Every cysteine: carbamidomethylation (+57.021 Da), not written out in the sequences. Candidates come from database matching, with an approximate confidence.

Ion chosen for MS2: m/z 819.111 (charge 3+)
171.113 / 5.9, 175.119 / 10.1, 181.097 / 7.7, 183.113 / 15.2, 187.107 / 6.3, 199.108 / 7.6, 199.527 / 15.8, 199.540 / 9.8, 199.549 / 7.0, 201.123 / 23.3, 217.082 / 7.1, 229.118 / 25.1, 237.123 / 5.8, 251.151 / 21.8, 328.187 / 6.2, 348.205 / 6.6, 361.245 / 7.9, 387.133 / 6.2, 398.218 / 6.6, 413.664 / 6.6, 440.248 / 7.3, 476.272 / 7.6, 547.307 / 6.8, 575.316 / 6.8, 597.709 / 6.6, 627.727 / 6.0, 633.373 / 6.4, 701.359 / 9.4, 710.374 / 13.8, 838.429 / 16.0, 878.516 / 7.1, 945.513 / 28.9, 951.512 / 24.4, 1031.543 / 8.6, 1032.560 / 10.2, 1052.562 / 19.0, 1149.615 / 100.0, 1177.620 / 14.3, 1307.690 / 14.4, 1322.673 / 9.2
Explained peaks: 171.113 internal-TP-CO | 181.097 internal-TP-H2O | 187.107 internal-VS | 199.108 internal-TP | 201.123 a2 | 217.082 internal-DT | 229.118 b2 | 251.151 internal-LH | 328.187 b3 | 348.205 internal-PLH | 361.245 y3 | 440.248 internal-PTLQ | 476.272 y4 | 547.307 y5 | 575.316 y10++ | 633.373 internal-PLHSVV | 710.374 y6 | 838.429 y7 | 951.512 y8 | 1031.543 b10-H2O | 1052.562 y9 | 1149.615 y10 | 1307.690 y12
Hits: {"IDVSTPLHSVVSAPTLQYADTIK": 0.99}
Measured neutral mass: 2454.311 Da
Order not fixed by the main ion series: I1-D2, S4-V11, S12-A13, T21-K23

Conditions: The sample derives from Schistosoma mansoni. Experimental condition: material: esophageal fragment; time: adult, 45 days after mouse infection. The protein sample was treated with trypsin for digestion.